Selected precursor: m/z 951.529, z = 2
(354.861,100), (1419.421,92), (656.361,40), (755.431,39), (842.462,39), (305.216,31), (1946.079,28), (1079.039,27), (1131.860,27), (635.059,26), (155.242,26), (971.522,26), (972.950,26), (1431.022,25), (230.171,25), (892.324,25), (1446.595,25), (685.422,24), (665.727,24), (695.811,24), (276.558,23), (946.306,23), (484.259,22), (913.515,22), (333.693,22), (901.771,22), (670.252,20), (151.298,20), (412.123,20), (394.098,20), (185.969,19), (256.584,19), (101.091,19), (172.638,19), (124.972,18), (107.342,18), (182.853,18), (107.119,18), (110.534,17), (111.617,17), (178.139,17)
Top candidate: (+304.21)-TYSVSFPMFSK(+304.21)
Match confidence: 99%
Mods: a TMTpro tag on the N-terminus and a TMTpro tag on K11 | Molecular formula: C77[13C]14H138N14[15N]4O23S | Explained intensity: 20% | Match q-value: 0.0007 | Neutral mass: 1901.043 Da | Residues whose order the peaks leave open: T1-S3, P7-M8, F9-K11
Peaks accounted for:
305.22  intact tag
656.36  b3
685.42  y3
755.43  b4
842.46  b5
913.52  y5
971.52  b6-H2O

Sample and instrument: The sample was obtained from Mus musculus. The study examines how protein solubility (the insoluble proteome) changes in mouse white adipose tissue with aging. Soluble and insoluble tissue fractions were labeled with 18-plex TMT, pooled into one mix, and analyzed as a series of basic pH reverse phase fractions. Cleaved with trypsin. Instrument: Q Exactive HF; fragmentation: HCD.